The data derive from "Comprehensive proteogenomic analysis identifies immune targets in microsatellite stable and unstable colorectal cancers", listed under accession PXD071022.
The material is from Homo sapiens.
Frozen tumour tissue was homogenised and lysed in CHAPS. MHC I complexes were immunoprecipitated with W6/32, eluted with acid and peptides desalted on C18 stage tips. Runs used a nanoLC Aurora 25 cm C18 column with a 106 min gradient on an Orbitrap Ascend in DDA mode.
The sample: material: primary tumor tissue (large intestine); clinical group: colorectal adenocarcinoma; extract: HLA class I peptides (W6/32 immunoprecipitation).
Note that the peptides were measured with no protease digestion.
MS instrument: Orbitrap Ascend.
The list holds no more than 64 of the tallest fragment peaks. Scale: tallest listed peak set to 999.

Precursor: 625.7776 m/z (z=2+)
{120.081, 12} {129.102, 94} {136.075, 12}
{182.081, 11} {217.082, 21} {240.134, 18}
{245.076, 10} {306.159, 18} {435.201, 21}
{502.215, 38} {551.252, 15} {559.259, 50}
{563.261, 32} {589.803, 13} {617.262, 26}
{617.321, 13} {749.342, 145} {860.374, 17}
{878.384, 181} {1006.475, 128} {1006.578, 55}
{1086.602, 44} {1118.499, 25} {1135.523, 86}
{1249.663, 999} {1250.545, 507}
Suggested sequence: DEKEWQERM - 0.99
Elemental formula: C52H79N15O19S
Calculated mass: 1249.5397 Da
Backbone bonds with an ion: 8 of 8
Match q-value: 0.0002
Organism: Homo sapiens
Neutral mass: 1249.541 Da
Residues the ladder does not order: none
Explained peaks: 1250.545 precursor, 878.384 y6, 749.342 y5, 1006.475 y7, 1135.523 y8, 559.259 y8-H2O++, 502.215 b4, 563.261 y4, 617.262 precursor-NH3++, 1118.499 y8-NH3, 217.082 a2, 435.201 y3, 306.159 y2, 860.374 y6-H2O, 551.252 b8++, 245.076 b2